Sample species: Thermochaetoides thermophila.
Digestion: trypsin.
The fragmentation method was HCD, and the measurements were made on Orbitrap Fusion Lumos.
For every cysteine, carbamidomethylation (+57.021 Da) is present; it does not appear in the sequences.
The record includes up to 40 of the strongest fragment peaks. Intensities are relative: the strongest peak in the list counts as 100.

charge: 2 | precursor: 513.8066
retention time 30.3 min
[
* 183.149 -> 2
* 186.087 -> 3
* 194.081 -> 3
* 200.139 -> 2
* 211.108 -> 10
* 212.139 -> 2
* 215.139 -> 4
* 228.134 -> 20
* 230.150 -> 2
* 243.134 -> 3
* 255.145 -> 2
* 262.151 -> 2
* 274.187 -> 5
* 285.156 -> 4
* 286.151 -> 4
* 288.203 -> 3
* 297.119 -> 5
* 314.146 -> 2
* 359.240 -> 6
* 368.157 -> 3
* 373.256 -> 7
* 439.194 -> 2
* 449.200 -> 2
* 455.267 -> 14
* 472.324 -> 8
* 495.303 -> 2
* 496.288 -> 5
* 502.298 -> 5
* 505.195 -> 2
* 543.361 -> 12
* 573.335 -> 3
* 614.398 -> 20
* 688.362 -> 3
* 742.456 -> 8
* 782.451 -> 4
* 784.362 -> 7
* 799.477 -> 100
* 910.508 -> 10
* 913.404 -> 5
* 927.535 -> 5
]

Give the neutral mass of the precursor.
Multiplying (m/z − 1.00728) by 2 gives a neutral mass of 1025.599 Da.

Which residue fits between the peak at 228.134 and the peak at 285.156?
With a residue mass of 57.021, glycine (G) matches the gap of 57.022.

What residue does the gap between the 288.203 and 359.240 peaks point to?
Difference 71.037, in line with alanine (A) (residue mass 71.037).

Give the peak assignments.
| m/z | ion |
|---|---|
| 288.20 | y2 |
| 359.24 | y3 |
| 472.32 | y4 |
| 543.36 | y5 |
| 614.40 | y6 |
| 742.46 | y7 |
| 799.48 | y8 |
| 927.54 | y9 |
| 228.13 | b2 |
| 285.16 | b3 |
| 782.45 | y8-NH3 |
| 910.51 | y9-NH3 |
| 211.11 | b2-NH3 |
| 200.14 | a2 |
| 186.09 | internal-QG |
| 314.15 | internal-QGQ |

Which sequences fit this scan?
VQGQAALALR (secure)